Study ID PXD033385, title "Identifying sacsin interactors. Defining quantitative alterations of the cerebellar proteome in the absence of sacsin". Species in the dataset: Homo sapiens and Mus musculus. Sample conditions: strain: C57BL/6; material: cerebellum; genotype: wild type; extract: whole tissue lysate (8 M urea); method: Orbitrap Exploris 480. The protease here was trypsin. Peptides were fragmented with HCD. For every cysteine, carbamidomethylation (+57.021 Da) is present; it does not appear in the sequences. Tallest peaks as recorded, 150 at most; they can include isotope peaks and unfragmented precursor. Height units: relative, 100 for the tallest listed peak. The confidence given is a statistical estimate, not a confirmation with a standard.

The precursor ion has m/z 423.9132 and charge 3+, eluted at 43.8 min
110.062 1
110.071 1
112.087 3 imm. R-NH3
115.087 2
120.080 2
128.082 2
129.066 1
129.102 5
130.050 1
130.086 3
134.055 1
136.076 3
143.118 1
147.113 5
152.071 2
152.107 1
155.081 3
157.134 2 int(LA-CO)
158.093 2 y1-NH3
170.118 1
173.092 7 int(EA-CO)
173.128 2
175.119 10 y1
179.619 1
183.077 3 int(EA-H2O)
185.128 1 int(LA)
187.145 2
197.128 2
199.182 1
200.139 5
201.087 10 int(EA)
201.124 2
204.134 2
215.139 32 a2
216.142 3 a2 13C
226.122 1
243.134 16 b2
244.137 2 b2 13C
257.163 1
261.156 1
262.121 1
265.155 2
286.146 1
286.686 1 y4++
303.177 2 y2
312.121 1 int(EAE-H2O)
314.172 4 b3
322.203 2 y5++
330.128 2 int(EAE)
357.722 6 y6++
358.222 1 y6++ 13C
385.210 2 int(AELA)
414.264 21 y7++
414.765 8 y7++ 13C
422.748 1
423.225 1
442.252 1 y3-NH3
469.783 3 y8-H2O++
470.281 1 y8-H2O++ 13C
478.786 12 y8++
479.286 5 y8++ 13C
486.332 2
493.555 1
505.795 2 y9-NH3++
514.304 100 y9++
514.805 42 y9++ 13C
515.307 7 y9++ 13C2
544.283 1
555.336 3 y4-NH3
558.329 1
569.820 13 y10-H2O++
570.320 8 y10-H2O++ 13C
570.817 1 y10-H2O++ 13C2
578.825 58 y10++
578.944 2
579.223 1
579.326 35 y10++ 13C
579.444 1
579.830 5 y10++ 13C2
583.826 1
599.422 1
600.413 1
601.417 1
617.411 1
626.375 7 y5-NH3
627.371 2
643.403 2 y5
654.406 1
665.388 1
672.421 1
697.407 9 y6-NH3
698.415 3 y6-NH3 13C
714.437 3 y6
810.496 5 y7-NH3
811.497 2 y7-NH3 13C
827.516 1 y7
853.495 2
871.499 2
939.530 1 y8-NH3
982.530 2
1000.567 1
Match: LEAELAALRQR
Reliability: confident
PTMs: none
Molecular formula: C54H96N18O17
Calculated mass: 1268.7201 Da
Mass error: -1.8 ppm
Intensity explained: 84%
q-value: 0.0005
Specificity: one end was not made by the enzyme